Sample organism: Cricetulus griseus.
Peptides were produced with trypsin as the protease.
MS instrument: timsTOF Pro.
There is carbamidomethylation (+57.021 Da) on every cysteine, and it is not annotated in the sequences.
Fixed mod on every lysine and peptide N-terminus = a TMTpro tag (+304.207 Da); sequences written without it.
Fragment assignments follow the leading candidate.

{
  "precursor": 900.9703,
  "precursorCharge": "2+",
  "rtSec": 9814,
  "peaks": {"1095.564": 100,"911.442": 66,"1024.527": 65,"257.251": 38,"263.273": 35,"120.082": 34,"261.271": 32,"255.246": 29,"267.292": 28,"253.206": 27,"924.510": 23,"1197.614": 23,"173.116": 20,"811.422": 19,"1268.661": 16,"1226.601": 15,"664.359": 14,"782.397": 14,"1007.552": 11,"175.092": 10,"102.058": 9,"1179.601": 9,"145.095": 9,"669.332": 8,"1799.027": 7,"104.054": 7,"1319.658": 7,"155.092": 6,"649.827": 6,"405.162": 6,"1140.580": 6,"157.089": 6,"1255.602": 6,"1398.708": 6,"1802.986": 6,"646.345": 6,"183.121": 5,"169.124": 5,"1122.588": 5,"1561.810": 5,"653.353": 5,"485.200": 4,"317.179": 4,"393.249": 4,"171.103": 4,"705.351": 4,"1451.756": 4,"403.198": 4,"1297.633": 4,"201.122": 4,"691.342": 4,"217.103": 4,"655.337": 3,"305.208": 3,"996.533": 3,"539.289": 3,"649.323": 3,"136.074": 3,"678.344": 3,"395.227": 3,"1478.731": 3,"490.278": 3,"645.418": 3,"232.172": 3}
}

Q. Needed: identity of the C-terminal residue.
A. Leucine or isoleucine, symbol L/I.

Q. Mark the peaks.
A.
mz,ion
104.05,M immonium
120.08,F immonium
403.20,int. MATV
653.35,b3
782.40,b4
911.44,b5
996.53,a6
1024.53,b6
1095.56,b7
1226.60,b8
1297.63,b9

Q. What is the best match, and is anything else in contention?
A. FSNEEIAMATVTAL
Posterior probability: 0.99
Competing matches: none

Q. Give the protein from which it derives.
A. Fructose-bisphosphate aldolase (Aldoa, A0A061IB69), residues 298 to 311.

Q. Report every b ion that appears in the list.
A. b3, b4, b5, b6, b7, b8 and b9.

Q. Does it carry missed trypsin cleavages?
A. The peptide contains none.

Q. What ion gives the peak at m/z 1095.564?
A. For m/z 1095.564, the assignment is b7: the first 7 residues (FSNEEIA), charge 1+.